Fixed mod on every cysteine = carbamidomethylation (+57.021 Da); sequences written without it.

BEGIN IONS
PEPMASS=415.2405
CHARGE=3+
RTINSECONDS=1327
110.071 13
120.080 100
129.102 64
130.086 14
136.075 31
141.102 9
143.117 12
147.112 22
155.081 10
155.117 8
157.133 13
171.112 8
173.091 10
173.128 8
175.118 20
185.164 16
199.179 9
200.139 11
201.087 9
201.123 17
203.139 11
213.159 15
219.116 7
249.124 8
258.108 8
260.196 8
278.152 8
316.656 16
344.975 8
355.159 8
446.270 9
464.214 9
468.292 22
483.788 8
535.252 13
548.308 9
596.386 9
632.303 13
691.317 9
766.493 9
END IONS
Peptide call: KVLISAPAGEMK
Posterior probability: 0.90
Next best: none
PTMs: none | Elemental formula: C55H98N14O16S | Calculated monoisotopic mass: 1242.7006 Da | Share of listed intensity explained: 27% | Measured neutral mass: 1242.700 Da
Peak identities: y1-H2O (129.102); y1-NH3 (130.086); y1 (147.112); y2 (278.152); y6++ (316.656); y4 (464.214); b10++ (483.788); y5 (535.252); y6 (632.303)

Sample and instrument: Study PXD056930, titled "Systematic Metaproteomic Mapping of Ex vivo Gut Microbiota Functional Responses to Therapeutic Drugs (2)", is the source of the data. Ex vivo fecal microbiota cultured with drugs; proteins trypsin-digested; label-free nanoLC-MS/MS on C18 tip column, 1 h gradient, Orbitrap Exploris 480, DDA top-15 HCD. The digesting enzyme was trypsin. MS2 spectra: HCD, acquired on Orbitrap Exploris 480.